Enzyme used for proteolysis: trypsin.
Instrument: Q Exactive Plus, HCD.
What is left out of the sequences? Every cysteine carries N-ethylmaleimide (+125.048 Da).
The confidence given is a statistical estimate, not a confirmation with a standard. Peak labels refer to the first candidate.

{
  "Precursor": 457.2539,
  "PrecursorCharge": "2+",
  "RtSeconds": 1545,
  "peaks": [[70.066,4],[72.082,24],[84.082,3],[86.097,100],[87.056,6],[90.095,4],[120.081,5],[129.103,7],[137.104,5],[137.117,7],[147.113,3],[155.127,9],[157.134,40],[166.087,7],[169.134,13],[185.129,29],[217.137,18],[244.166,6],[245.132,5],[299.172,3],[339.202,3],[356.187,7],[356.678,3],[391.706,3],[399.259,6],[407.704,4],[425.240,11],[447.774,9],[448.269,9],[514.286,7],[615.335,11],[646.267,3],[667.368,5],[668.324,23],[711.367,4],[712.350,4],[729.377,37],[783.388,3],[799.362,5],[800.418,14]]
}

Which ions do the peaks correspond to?
399.259 y3+ +TIR[+10.0083]; 514.286 y4+ +D; 615.335 y5+ +T; 800.418 y7+ +AN; 185.129 b2+ +LA; 299.172 b3+ +N; 729.377 b7+; 356.187 y6-H2O++; 356.678 y6-NH3++; 783.388 y7-NH3+; 391.706 y7-H2O++; 711.367 b7-H2O+; 712.350 b7-NH3+; 157.134 a2+; 86.097 immonium L/I; 87.056 immonium N

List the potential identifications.
LANTDTIR[+10.0083]
Reliability: 0.99